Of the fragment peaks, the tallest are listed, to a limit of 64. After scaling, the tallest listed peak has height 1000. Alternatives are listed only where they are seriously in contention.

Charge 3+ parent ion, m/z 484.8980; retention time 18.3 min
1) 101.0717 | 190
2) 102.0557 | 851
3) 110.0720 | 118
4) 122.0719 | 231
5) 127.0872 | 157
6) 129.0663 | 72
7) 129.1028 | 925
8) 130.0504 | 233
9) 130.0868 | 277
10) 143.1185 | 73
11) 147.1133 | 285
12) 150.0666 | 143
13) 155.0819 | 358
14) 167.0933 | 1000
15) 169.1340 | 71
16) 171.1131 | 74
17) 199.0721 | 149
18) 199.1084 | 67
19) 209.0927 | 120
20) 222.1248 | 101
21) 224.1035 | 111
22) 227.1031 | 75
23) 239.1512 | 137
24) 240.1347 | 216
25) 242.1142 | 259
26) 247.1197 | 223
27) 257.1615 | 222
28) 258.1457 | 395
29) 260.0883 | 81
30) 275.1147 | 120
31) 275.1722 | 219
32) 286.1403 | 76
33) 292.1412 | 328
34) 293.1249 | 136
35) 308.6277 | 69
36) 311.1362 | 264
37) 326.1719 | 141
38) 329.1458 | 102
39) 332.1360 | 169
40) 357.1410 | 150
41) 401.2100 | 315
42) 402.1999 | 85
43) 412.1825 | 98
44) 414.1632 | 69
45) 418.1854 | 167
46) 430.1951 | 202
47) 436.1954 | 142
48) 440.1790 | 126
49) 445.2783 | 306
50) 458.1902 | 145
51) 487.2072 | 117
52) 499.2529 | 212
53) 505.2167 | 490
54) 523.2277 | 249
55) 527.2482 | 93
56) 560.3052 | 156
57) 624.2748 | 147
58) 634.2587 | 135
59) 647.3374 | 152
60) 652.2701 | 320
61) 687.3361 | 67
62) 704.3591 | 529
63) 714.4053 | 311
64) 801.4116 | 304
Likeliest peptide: H[Carbamidomethyl]PGSSEPGSDGLQK
Chance of being right: 50%
Lower-ranked matches: [Carbamidomethyl]-HPGSSEPGSDGLQK - 20%; something else - 30%
Assignments (best match): a1 = 167.0933; y1-H2O = 129.1028; imm(E) = 102.0557; y7 = 704.3591; b5-H2O = 505.2167; y2-NH3 = 258.1457; internal PG = 155.0819; b2 = 292.1412; b6 = 652.2701; y8++ = 401.2100; y4 = 445.2783; y8 = 801.4116; y1 = 147.1133; y1-NH3 = 130.0868; internal PGS = 242.1142; b5 = 523.2277; y2-H2O = 257.1615; y2 = 275.1722; imm(Q) = 101.0717; b4-H2O = 418.1854; internal PG-CO = 127.0872; y5 = 560.3052; y6 = 647.3374; internal PGSD = 357.1410; a6 = 624.2748; internal PGSSE = 458.1902; b4 = 436.1954; b6-H2O = 634.2587; internal EP-H2O = 209.0927; imm(H) = 110.0720; internal PGS-H2O = 224.1035; internal PGSS = 329.1458; internal PGSDGL = 527.2482; internal GSD = 260.0883; internal DGL = 286.1403; internal EP = 227.1031; internal GL = 171.1131; internal GL-CO = 143.1185; internal PGSDG = 414.1632; y7-NH3 = 687.3361; internal EP-CO = 199.1084

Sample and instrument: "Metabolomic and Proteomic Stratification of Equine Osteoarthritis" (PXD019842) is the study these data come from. Taxon: Equus caballus. Sample details: material: synovial fluid; extract: native (no depletion). Proteins were proteolysed with trypsin. Instrument used: Q Exactive.